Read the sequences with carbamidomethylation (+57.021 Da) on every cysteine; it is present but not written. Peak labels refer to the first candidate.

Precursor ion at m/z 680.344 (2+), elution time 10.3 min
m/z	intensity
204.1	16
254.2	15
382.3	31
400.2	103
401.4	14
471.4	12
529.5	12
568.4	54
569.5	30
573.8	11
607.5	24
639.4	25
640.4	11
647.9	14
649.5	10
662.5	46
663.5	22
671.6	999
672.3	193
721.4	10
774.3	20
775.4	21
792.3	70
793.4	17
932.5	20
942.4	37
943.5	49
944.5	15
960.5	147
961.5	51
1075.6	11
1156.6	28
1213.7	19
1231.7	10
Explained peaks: 204.1 [y2 +GK] | 400.2 [y4 +PV] | 471.4 [y5 +A] | 568.4 [y6 +P] | 639.4 [y7 +A] | 792.3 [b6] | 960.5 [b8 +PA] | 1156.6 [b10 +PV] | 382.3 [y4-H2O] | 774.3 [b6-H2O] | 775.4 [b6-NH3] | 942.4 [b8-H2O] | 943.5 [b8-NH3] | 671.6 [parent-H2O(2+)] | 672.3 [parent-NH3(2+)] | 401.4 [y4 M+1] | 640.4 [y7 M+1] | 793.4 [b6 M+1] | 944.5 [b8-NH3 M+1] | 961.5 [b8 M+1]
Candidate peptides: {"QRECFAPAPVGK": 0.99}
Formula: C59H94N18O17S
Calculated monoisotopic mass: 1358.6765 Da
Intensity explained: 88%
Bond coverage: 5 of 11
Protein's organism: Trypanosoma brucei
Neutral mass: 1358.673 Da

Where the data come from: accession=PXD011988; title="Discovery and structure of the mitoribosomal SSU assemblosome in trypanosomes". The sample was obtained from Trypanosoma brucei brucei TREU927. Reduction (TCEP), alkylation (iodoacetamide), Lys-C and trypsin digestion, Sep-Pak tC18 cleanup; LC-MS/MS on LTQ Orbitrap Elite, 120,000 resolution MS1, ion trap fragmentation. Experimental condition: strain: TREU927; material: affinity-purified mitoribosomal small subunit assembly intermediate. Cleaved with trypsin. The spectra were recorded on LTQ Orbitrap Elite. The fragment scans are low resolution (about ±0.5 m/z).